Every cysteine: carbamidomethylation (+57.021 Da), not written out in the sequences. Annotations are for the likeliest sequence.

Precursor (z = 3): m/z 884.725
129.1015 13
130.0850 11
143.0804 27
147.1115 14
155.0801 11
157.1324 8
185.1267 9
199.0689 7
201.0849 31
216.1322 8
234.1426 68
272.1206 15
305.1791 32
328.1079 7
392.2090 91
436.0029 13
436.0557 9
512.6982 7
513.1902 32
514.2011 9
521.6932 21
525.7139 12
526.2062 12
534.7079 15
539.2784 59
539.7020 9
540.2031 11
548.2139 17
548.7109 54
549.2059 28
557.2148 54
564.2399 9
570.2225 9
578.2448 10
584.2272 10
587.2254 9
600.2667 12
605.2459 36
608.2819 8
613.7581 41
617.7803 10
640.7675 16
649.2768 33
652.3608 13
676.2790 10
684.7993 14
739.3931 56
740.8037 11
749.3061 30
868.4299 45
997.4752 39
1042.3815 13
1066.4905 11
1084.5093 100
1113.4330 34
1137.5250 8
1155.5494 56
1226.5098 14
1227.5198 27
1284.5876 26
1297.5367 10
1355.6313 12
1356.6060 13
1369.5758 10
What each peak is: y1 +K at 147.1115, y2 +S at 234.1426, y3 +A at 305.1791, y4 +S at 392.2090, y5 +F at 539.2784, y6 +L at 652.3608, y7 +S at 739.3931, y8 +E at 868.4299, y9 +E at 997.4752, y10 +S at 1084.5093, y11 +A at 1155.5494, y12 +E at 1284.5876, y13 +A at 1355.6313, b10 at 1042.3815, b10++ at 521.6932, b11 +A at 1113.4330, b11++ at 557.2148, b12 +L at 1226.5098, b12++ at 613.7581, b13 +A at 1297.5367, b13++ at 649.2768, b14++ +A at 684.7993, b15++ +E at 749.3061, y1-H2O at 129.1015, y1-NH3 at 130.0850, y2-H2O at 216.1322, y10-H2O at 1066.4905, y11-H2O at 1137.5250, b10-H2O++ at 512.6982, b10-NH3++ at 513.1902, b11-H2O++ at 548.2139, b11-NH3++ at 548.7109, b12-NH3++ at 605.2459, b13-NH3++ at 640.7675, b14-NH3++ at 676.2790, b15-NH3++ at 740.8037, int(AA) at 143.0804, int(AL-CO) at 157.1324, int(AL) at 185.1267, int(AE) at 201.0849, int(AAE) at 272.1206
Proposed peptide: AGANM[+15.9949]ENHNSALAAEASEESLFSASK
How sure: 0.99
Modifications: oxidation on M5
Chemical formula: C108H170N32O44S
Order not shown by the fragments: A1-S10

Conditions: The sample was taken from Homo sapiens. Proteins were cut into peptides with trypsin. Fragmentation method: HCD.